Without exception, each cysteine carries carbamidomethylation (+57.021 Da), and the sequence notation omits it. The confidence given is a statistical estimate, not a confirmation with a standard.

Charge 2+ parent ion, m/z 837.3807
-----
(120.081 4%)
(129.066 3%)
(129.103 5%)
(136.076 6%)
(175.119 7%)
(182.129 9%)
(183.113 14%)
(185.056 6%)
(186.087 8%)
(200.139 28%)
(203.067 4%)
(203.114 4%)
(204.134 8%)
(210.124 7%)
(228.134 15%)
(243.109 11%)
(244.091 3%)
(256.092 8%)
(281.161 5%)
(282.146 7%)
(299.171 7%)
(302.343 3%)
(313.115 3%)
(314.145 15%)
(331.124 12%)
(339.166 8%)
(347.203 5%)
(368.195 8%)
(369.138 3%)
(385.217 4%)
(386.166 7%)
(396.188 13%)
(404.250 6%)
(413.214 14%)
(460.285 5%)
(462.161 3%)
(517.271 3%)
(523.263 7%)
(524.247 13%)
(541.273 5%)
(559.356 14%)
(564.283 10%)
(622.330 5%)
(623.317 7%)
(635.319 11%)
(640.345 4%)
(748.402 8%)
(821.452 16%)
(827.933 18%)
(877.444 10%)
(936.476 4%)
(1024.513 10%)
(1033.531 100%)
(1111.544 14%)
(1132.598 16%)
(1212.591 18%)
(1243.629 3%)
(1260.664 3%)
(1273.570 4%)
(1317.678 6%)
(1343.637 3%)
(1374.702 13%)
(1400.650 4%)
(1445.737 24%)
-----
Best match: DSAGMTSFELACSLGK, 0.99
Mods: only the fixed ones
Chemical formula: C69H112N18O26S2
Calculated mass: 1672.7437 Da
Error: +1.9 ppm
Intensity explained: 23%
Order not shown by the fragments: D1-S2, S13-L14, G15-K16
Peaks accounted for:
mz,ion
204.134,y2 +GK
404.250,y4 +SL
564.283,y5 +C
635.319,y6 +A
748.402,y7 +L
877.444,y8 +E
1024.513,y9 +F
1111.544,y10 +S
1212.591,y11 +T
1343.637,y12 +M
1400.650,y13 +G
203.067,b2 +DS
331.124,b4 +AG
462.161,b5 +M
129.103,y1-H2O
185.056,b2-H2O
256.092,b3-H2O
313.115,b4-H2O
120.081,immonium F
Another precursor seems to contribute: QVAGGQVPDFDVLATR, 2+, precursor 836.93. Ions: y1 175.119, b2 228.134, b3 299.171, y3 347.203, b5 413.214, y4 460.285, b6 541.273, y5 559.356, b7 640.345, y7 821.452, y8 936.476, y9 1033.531, y10 1132.598, y11 1260.664, y12 1317.678, y13 1374.702, y14 1445.737

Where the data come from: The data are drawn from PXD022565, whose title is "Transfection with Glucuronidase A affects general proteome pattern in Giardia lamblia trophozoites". Derived from Giardia duodenalis assemblage B. Conditions of this sample: strain: WBC6; material: trophozoites; genotype: wild type (untransfected); medium: modified TYI-S-33. Proteolysis: trypsin. Acquisition: HCD on Q Exactive HF.